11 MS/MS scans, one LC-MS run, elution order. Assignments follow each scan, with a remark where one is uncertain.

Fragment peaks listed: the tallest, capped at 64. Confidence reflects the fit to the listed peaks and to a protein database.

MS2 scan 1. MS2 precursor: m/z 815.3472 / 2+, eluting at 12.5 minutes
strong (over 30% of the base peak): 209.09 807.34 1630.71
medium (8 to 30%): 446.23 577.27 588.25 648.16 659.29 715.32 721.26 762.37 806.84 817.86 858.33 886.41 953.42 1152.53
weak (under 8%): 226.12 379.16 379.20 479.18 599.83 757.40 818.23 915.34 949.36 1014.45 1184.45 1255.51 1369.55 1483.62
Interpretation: AEDYHQNYYANNK 99%
Monoisotopic mass: 1628.6855 Da
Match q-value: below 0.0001
Source protein: Peptide methionine sulfoxide reductase MsrA (msrA, A5FNB2)
Residues the ladder does not order: A1-E2, D3-Y4, N12-K13
Fragment ions: 446.23 [y(4)]; 479.18 [b(4)]; 715.32 [y(11)^2]; 806.84 [precursor-17^2]; 858.33 [b(7)]; 886.41 [y(7)]; 1014.45 [y(8)]; 1184.45 [b(9)]; 1255.51 [b(10)]; 1369.55 [b(11)]

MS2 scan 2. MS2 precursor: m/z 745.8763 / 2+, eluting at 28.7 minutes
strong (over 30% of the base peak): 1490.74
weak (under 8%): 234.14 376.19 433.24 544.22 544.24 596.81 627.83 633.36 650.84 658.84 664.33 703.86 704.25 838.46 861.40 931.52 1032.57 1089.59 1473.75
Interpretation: DRDLGSTIAEAQSK 60%
Fragment ions: 234.14 [y(2)]; 433.24 [y(4)]; 1490.74 [precursor]

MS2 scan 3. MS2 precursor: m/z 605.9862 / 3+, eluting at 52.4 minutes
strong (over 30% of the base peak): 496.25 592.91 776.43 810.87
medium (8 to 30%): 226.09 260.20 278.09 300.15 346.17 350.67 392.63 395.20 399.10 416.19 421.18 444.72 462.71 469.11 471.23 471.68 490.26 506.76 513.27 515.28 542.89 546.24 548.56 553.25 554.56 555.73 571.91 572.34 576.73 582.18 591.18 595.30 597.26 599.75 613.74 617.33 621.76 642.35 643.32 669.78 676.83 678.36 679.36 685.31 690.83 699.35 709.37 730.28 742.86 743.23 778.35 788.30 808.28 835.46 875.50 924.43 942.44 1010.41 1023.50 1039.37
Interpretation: RNEIEGNQVVGSLC[Carbamidomethyl]IK 90%
Monoisotopic mass: 1814.9309 Da
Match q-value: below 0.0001
Residues the ladder does not order: R1-I4, E5-G6, N7-Q8, V10-C14, I15-K16
Fragment ions: 260.20 [y(2)]; 300.15 [int(IEG)]; 462.71 [b(8)-17^2]; 471.23 [b(8)^2]; 496.25 [b(4)-17]; 513.27 [b(4)]; 699.35 [b(6)]; 776.43 [y(7)]; 875.50 [y(8)]; 924.43 [b(8)-17]; 1023.50 [b(9)-17]

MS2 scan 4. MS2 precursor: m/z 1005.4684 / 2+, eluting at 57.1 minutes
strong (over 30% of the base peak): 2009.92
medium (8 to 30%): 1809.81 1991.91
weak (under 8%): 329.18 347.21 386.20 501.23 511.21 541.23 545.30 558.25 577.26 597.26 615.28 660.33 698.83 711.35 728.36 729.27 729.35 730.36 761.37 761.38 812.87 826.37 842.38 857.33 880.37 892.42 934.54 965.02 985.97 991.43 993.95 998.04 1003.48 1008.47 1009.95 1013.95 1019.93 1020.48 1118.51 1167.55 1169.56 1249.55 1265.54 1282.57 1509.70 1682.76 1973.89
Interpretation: SLQGDGGIDFQMTDAQAQK 99%
Monoisotopic mass: 2008.9160 Da
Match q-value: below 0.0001
Source protein: Multifunctional fusion protein (secDF, Q5I6C2)
Residues the ladder does not order: S1-L2, A15-K19
Fragment ions: 329.18 [b(3)]; 386.20 [b(4)]; 501.23 [b(5)]; 541.23 [b(6)-17]; 545.30 [y(5)]; 558.25 [b(6)]; 597.26 [b(7)-18]; 615.28 [b(7)]; 660.33 [y(6)]; 728.36 [b(8)]; 761.38 [y(7)]; 812.87 [y(15)^2]; 826.37 [b(9)-17]; 892.42 [y(8)]; 1020.48 [y(9)]; 1118.51 [b(11)]; 1167.55 [y(10)]; 1249.55 [b(12)]; 1265.54 [y(11)-17]; 1282.57 [y(11)]; 1509.70 [y(14)]; 1809.81 [y(17)]; 2009.92 [precursor]

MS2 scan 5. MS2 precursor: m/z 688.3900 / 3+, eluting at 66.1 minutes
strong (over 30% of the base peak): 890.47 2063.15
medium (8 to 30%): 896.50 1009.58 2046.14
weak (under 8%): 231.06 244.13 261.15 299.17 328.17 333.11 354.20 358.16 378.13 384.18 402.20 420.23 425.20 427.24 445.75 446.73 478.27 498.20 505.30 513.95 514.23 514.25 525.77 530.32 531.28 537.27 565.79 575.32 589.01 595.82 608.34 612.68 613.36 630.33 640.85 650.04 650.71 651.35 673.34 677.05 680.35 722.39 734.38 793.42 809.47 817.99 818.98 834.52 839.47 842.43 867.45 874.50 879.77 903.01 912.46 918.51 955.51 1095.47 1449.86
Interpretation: DLAEGKLDIVIGTHQLVNK 90%
Monoisotopic mass: 2062.1423 Da
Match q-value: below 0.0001
Source protein: Transcription-repair-coupling factor (mfd, A0A1J7CSH5)
Residues the ladder does not order: L2-E4, G5-K6, L7-D8, T13-V17, N18-K19
Fragment ions: 244.13 [y(2)-17]; 261.15 [y(2)]; 420.23 [y(7)^2]; 478.27 [b(9)^2]; 505.30 [y(9)^2]; 650.04 [y(18)^3]; 809.47 [y(15)-17^2]; 817.99 [y(15)^2]; 839.47 [y(7)]; 842.43 [b(8)]; 896.50 [y(8)]; 955.51 [b(9)]; 1009.58 [y(9)]; 1449.86 [y(13)]; 2063.15 [precursor]

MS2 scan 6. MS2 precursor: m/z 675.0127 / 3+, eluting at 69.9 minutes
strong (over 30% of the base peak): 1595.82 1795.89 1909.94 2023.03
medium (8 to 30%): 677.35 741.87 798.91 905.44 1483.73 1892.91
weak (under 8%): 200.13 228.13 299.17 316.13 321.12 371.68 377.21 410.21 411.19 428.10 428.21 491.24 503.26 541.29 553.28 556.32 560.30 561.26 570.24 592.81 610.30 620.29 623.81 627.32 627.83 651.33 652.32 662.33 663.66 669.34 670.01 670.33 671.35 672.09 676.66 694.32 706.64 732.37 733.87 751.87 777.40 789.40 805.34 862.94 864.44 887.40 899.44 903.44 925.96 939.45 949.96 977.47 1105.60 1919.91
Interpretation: INAEIETFKAEAESLTEK 99%
Monoisotopic mass: 2022.0157 Da
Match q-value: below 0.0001
Source protein: Histone H1 (BKM63_20470, A0A1J7BNQ1)
Residues the ladder does not order: T7-F8, A10-E11, A12-L15, T16-K18
Fragment ions: 228.13 [b(2)]; 299.17 [b(3)]; 377.21 [y(3)]; 411.19 [b(4)-17]; 428.21 [b(4)]; 541.29 [b(5)]; 553.28 [y(10)^2]; 560.30 [y(5)-17]; 623.81 [b(11)^2]; 652.32 [b(6)-18]; 669.34 [precursor-17^3]; 670.33 [b(6)]; 677.35 [y(12)^2]; 741.87 [y(13)^2]; 777.40 [y(7)]; 789.40 [y(14)-18^2]; 862.94 [y(15)^2]; 977.47 [y(9)]; 1595.82 [y(14)]; 1795.89 [y(16)]; 1892.91 [y(17)-17]; 1909.94 [y(17)]; 2023.03 [precursor]

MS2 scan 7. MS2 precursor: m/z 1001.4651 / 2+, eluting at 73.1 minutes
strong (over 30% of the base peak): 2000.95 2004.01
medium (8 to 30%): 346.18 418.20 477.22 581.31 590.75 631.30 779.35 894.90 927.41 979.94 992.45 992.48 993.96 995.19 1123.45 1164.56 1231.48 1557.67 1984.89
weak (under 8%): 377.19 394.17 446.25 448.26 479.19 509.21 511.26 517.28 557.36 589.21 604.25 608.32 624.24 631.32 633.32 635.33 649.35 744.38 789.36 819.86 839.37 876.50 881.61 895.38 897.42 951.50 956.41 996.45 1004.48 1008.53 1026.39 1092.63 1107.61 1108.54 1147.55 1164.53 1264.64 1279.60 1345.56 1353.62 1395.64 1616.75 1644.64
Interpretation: TLMVYDDGTFDINVNER 99%
Monoisotopic mass: 2000.9150 Da
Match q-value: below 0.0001
Source protein: TonB-dependent Receptor Plug Domain (SAMN05444388_101504, A0A1M5GPF1)
Residues the ladder does not order: T1-M3, F10-I12, N15-R17
Fragment ions: 346.18 [b(3)]; 418.20 [y(3)]; 509.21 [int(MVYD)]; 517.28 [y(4)]; 608.32 [b(5)]; 631.30 [y(11)-18^2]; 631.32 [y(5)]; 779.35 [y(13)^2]; 819.86 [y(14)-18^2]; 895.38 [b(8)]; 992.45 [precursor-18^2]; 996.45 [b(9)]; 1147.55 [y(10)-17]; 1164.56 [y(10)]; 1279.60 [y(11)]; 1353.62 [b(12)-18]; 1557.67 [y(13)]

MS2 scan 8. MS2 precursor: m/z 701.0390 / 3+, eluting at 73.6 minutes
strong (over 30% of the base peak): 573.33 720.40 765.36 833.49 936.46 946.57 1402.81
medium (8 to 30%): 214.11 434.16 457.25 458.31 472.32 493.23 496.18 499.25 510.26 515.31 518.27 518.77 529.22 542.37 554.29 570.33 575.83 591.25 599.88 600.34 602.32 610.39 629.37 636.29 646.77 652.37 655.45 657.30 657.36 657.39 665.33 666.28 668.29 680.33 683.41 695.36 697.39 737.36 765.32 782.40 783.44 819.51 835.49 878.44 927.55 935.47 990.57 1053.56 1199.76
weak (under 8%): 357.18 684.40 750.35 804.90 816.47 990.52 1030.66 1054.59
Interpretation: HGLADDGVIGIGTISALNYSK 90%
Monoisotopic mass: 2100.0851 Da
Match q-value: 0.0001
Residues the ladder does not order: H1-G7, G12-I14, A16-K21
Fragment ions: 357.18 [int(GLAD)]; 518.27 [y(10)-18^2]; 518.77 [y(10)-17^2]; 591.25 [b(6)-18]; 666.28 [b(7)]; 695.36 [y(6)]; 737.36 [a(8)]; 765.36 [b(8)]; 782.40 [y(7)]; 878.44 [b(9)]; 935.47 [b(10)]; 1053.56 [y(10)]
Probable co-eluting peptide: VNDKLLFDLGLR, 2+, precursor 701.91. Ions: 457.25 [b(4)]; 458.31 [y(4)]; 570.33 [b(5)]; 573.33 [y(5)]; 683.41 [b(6)]; 720.40 [y(6)]; 833.49 [y(7)]

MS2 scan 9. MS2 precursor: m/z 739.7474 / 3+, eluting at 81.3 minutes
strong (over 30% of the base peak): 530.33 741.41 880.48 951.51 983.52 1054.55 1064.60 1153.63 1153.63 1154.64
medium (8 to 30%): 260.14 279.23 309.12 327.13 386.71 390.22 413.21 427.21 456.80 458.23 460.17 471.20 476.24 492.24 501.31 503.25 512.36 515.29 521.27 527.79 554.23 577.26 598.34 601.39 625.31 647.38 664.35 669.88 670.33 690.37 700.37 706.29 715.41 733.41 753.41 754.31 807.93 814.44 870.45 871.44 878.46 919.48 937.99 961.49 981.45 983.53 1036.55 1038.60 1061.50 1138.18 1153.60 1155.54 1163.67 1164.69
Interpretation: MGLKVPEDLAVIAFTDGIISK 90%
Monoisotopic mass: 2216.2126 Da
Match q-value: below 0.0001
Residues the ladder does not order: M1-D8, T15-K21
Fragment ions: 427.21 [b(8)-17^2]; 527.79 [b(10)^2]; 715.41 [y(7)-18]; 733.41 [y(7)]; 870.45 [b(8)]; 880.48 [y(8)]; 951.51 [y(9)]; 983.52 [b(9)]; 983.53 [b(19)-18^2]; 1036.55 [b(10)-18]; 1054.55 [b(10)]; 1064.60 [y(10)]; 1153.63 [b(11)]; 1154.64 [b(11) 13C]; 1163.67 [y(11)]

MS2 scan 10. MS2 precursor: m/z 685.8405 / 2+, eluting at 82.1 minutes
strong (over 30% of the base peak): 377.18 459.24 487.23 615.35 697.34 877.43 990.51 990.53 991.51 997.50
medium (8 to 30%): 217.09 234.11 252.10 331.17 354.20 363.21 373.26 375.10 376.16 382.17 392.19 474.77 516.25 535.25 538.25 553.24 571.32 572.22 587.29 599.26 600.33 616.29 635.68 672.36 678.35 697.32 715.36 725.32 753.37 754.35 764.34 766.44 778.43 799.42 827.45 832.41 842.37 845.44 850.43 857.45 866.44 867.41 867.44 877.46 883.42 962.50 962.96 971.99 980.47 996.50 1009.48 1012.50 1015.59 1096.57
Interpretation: MGANIINYIFTN 90%
Monoisotopic mass: 1369.6700 Da
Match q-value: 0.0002
Residues the ladder does not order: M1-I5, N7-Y8, T11-N12
Fragment ions: 217.09 [y(2)-17]; 234.11 [y(2)]; 459.24 [a(5)]; 487.23 [b(5)]; 600.33 [b(6)]; 697.34 [b(7)-17]; 753.37 [y(6)-18]; 754.35 [y(6)-17]; 866.44 [y(7)-18]; 867.41 [y(7)-17]; 867.44 [y(7)-18 13C]; 877.43 [b(8)]; 990.51 [b(9)]; 991.51 [b(9) 13C]

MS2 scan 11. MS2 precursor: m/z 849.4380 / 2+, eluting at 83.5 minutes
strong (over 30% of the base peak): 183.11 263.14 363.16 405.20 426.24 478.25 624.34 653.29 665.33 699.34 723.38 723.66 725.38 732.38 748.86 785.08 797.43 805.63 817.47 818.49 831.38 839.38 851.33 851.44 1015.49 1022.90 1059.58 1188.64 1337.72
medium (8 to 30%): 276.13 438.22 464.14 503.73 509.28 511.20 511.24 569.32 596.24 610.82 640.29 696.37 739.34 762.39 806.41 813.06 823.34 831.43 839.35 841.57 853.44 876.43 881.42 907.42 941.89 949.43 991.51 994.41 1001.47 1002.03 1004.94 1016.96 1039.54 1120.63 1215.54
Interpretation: SFQFEEIVSLLEEK 90%
Monoisotopic mass: 1696.8560 Da
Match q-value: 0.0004
Source protein: Alanine racemase (SAMN05444388_101628, A0A1M5GZ36)
Residues the ladder does not order: S1-F2, E6-I7, V8-L11, E12-K14
Fragment ions: 363.16 [b(3)]; 405.20 [y(3)]; 723.38 [y(12)-18^2]; 732.38 [y(12)^2]; 817.47 [y(7)]; 1059.58 [y(9)]; 1188.64 [y(10)]

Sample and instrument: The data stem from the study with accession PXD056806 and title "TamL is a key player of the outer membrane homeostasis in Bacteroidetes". organism=Flavobacterium johnsoniae. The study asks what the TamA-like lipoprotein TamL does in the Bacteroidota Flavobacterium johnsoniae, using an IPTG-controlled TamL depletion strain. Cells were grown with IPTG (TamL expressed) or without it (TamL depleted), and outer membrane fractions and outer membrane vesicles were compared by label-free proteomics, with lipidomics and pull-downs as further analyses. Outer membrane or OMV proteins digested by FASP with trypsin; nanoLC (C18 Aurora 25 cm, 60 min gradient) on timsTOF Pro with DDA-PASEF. Recorded for this sample: medium: CYE medium. Protein cleavage by trypsin. Instrument = timsTOF Pro.